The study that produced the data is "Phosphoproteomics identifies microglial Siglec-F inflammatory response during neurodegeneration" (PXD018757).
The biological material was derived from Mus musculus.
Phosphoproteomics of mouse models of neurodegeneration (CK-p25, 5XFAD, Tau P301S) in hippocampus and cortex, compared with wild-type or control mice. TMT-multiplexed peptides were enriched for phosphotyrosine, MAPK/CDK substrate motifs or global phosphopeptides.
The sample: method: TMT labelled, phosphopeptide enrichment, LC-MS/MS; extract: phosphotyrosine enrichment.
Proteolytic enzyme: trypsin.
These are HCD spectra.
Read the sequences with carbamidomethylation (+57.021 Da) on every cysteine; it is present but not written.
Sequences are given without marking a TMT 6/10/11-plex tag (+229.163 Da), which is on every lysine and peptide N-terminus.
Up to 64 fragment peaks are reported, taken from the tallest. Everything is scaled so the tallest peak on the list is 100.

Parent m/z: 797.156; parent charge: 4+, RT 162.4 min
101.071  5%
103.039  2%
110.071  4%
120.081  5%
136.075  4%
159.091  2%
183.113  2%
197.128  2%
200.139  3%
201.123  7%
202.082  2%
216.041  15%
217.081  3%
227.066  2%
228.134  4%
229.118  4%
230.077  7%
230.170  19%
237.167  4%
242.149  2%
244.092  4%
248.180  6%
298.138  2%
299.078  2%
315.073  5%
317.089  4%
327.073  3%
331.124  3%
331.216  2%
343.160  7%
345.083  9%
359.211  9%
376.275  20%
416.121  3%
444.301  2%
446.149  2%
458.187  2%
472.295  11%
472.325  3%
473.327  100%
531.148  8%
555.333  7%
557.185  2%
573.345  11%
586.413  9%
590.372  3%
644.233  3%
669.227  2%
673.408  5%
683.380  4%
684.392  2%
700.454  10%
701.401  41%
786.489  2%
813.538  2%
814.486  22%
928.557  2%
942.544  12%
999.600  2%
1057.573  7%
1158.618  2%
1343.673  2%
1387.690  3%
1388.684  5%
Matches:
  EITQIQDTNDINDITY(ph)ADLNLPK (confidence 0.85)
  EITQIQDTNDINDIT(ph)YADLNLPK (confidence 0.10)
PTMs: phosphorylation on Y16; Chemical formula: C130[13C]8H224N31[15N]2O50P; Calculated mass: 3184.5947 Da; Explained intensity: 90%; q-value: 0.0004; Observed mass: 3184.595 Da; Order taken from the database: N9-D10, I11-I14, T15-Y16
Interpreted peaks (best match): 376.28 y1, 473.33 y2, 237.17 y2++, 586.41 y3, 700.45 y4, 813.54 y5, 928.56 y6, 999.60 y7, 1343.67 y9, 359.21 b1, 472.30 b2, 573.35 b3, 701.40 b4, 814.49 b5, 942.54 b6, 1057.57 b7, 1158.62 b8, 1387.69 b10, 555.33 b3-H2O, 331.22 a1, 444.30 a2, 673.41 a4, 786.49 a5, 200.14 int(IN-CO), 201.12 int(DI-CO), 202.08 int(ND-CO), 217.08 int(DT), 228.13 int(IN), 229.12 int(DI), 230.08 int(ND), 242.15 int(QI), 244.09 int(QD), 315.07 int(Y(ph)A), 317.09 int(TY(ph)-CO), 327.07 int(TY(ph)-H2O), 331.12 int(DTN), 343.16 int(NDI), 345.08 int(TY(ph)), 416.12 int(TY(ph)A), 446.15 int(DTND), 458.19 int(DIND), 531.15 int(TY(ph)AD), 101.07 imm Q, 136.08 imm Y, 216.04 imm Y(ph), 230.17 cleaved tag, 1388.68 b10 iso1